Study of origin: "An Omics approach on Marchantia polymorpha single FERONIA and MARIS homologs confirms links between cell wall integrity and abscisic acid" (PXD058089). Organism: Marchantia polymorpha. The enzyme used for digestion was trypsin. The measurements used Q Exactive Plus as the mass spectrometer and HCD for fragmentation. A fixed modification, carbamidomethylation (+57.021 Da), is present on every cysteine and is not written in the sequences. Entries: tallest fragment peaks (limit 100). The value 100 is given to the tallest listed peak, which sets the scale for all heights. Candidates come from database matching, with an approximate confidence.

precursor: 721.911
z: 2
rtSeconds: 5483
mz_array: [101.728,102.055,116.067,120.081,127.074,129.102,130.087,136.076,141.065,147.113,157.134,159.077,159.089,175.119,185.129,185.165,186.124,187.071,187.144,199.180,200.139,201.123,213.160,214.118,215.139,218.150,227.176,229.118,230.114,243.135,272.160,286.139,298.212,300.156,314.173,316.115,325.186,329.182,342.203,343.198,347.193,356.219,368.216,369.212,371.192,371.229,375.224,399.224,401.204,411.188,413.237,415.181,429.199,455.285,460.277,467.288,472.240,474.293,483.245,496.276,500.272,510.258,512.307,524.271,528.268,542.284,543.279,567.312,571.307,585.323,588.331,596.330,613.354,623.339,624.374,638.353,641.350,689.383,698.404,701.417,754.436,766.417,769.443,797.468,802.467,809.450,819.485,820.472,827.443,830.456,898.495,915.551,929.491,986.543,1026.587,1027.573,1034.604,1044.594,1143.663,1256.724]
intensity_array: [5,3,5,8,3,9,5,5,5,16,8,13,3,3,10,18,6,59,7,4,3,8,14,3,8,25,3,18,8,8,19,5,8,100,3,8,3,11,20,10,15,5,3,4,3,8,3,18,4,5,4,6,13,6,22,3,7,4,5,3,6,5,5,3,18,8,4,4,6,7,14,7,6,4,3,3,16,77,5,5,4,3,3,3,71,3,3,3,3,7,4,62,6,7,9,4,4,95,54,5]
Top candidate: GEIVELITQLEAK - 0.99
Modifications: none
Molecular formula: C64H111N15O22
Calculated monoisotopic mass: 1441.8028 Da
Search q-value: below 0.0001
Organism: Marchantia polymorpha
Observed mass: 1441.807 Da
Order not shown by the fragments: G1-E2
Ions assigned: y1 147.113; y2 218.150; y3 347.193; y4 460.277; y5 588.331; y6 689.383; y7 802.467; y8 915.551; y9 1044.594; y10 1143.663; b2 187.071; b3 300.156; b4 399.224; b5 528.268; b6 641.350; b7 754.436; y1-H2O 129.102; y1-NH3 130.087; y2-H2O 200.139; y2-NH3 201.123; y3-H2O 329.182; y5-NH3 571.307; y9-H2O 1026.587; y9-NH3 1027.573; b5-H2O 510.258; b6-H2O 623.339; a2 159.077; a3 272.160; a4 371.229; a5 500.272; a6 613.354; internal-IV-CO 185.165; internal-IT-CO 187.144; internal-LI-CO 199.180; internal-IV 213.160; internal-IT 215.139; internal-LI 227.176; internal-VE 229.118; internal-TQ 230.114; internal-EI 243.135; internal-LEA 314.173; internal-ITQ-H2O 325.186; internal-EIV 342.203; internal-ITQ 343.198; internal-ELI 356.219; internal-QLE 371.192; internal-IVEL 455.285; internal-TQLE 472.240; imm E 102.055